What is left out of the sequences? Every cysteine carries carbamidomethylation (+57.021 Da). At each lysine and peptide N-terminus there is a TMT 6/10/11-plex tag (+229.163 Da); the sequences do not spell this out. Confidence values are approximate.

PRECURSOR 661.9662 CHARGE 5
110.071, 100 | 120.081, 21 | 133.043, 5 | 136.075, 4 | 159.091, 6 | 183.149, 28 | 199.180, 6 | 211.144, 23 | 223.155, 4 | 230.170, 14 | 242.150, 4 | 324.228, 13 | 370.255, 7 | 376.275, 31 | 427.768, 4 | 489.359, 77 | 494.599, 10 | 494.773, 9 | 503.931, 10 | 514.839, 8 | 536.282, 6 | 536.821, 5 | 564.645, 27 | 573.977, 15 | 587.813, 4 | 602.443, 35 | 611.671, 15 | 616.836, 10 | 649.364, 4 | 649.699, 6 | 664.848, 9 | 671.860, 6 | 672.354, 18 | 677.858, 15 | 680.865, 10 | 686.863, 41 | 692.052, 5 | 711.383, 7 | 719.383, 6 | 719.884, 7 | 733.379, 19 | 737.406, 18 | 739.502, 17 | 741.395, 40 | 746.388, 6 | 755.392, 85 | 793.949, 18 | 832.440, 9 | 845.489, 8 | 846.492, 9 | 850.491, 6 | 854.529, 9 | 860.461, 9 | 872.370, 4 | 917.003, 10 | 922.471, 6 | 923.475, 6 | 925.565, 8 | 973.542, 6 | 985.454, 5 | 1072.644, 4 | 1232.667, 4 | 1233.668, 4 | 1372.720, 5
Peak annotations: 110.071 = imm H, 120.081 = imm F, 133.043 = imm C(cam), 159.091 = imm W, 183.149 = int PL-28, 211.144 = int PL, 230.170 = tag ion, 242.150 = int IQ, 324.228 = int PLL, 370.255 = y4^2, 376.275 = y1, 427.768 = y5^2, 489.359 = y2, 494.773 = b6^2, 503.931 = b10^3, 536.282 = b11^3, 536.821 = y7^2, 573.977 = b12^3, 587.813 = b7^2, 602.443 = y3, 611.671 = b13^3, 616.836 = y8^2, 649.364 = b14^3, 649.699 = b14^3 13C, 671.860 = y9-18^2, 672.354 = y9-17^2, 677.858 = b9-18^2, 680.865 = y9^2, 686.863 = b9^2, 692.052 = b15^3, 737.406 = y10^2, 739.502 = y4, 746.388 = b10-18^2, 755.392 = b10^2, 793.949 = y11^2, 832.440 = b5, 850.491 = y12^2, 854.529 = y5, 860.461 = b12^2, 917.003 = b13^2, 925.565 = y6, 973.542 = b14^2, 1072.644 = y7, 1232.667 = y8, 1233.668 = y8 13C, 1372.720 = b9
Top candidate: WSTIDRWPTHPLLIQCFADHILK
Confidence in the match: 0.99
Alternative assignments: none found
Modified residues: only the fixed ones; Elemental formula: C149[13C]8H239N37[15N]2O37S; Calculated mass: 3304.7949 Da; Precursor mass error: -0.1 ppm; Protein's organism: Mus musculus

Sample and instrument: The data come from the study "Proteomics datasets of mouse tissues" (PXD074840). This sample is of Mus musculus origin. Sample details: strain: C57BL/6N; sex: male and female mixed in TMT set. Digestion protease: trypsin. Recorded with HCD fragmentation (instrument: Orbitrap Exploris 240).